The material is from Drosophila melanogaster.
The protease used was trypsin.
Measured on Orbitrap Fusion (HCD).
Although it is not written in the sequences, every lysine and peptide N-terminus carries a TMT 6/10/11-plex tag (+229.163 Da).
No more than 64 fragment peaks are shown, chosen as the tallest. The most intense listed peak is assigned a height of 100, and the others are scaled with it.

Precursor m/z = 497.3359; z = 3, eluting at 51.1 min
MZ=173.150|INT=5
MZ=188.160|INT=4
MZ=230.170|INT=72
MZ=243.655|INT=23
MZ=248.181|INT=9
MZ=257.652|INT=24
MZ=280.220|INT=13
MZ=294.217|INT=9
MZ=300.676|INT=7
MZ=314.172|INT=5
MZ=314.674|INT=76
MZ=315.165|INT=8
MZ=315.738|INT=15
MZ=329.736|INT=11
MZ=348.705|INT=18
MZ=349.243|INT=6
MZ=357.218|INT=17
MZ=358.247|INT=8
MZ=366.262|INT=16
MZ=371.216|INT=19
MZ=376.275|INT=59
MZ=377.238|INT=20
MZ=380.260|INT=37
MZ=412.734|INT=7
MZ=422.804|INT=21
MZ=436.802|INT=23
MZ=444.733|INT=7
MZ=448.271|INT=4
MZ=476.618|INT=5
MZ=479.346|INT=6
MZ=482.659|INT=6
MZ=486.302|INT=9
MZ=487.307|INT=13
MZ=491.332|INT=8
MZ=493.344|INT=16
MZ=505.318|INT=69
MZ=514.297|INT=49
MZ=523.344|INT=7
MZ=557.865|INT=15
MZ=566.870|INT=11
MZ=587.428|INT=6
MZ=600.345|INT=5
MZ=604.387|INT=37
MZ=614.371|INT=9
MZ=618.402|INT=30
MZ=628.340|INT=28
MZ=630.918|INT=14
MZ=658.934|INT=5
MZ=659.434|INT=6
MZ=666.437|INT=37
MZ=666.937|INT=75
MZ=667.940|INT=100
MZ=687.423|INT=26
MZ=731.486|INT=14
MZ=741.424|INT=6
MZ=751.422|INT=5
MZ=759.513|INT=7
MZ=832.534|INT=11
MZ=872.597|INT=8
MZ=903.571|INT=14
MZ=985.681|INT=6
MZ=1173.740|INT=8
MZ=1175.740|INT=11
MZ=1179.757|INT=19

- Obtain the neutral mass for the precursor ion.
  Result 1488.986 Da; calc: (m/z − 1.00728) × 3.

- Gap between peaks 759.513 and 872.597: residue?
  The match is leucine or isoleucine (L/I): gap 113.084, residue mass 113.084.

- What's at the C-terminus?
  K = lysine.

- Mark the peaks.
  * 230.17 = intact tag
* 294.22 = b(1)^2
* 329.74 = b(2)^2
* 376.28 = y(1)
* 380.26 = b(3)^2
* 436.80 = b(4)^2
* 487.31 = y(2)-H2O
* 491.33 = precursor-H2O^3
* 493.34 = b(5)^2
* 505.32 = y(2)
* 557.87 = b(6)^2
* 587.43 = b(1)
* 618.40 = y(3)
* 731.49 = y(4)
* 759.51 = b(3)
* 832.53 = y(5)
* 872.60 = b(4)
* 903.57 = y(6)
* 985.68 = b(5)

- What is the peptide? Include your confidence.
  KATLLEK
Est. probability: 0.99
Likely co-fragmented peptide: FHNLM[Oxidation]VEK, charge 3, m/z 497.95; its peaks: b(2) 514.30, y(3) 604.39, b(3) 628.34, b(4) 741.42, y(4) 751.42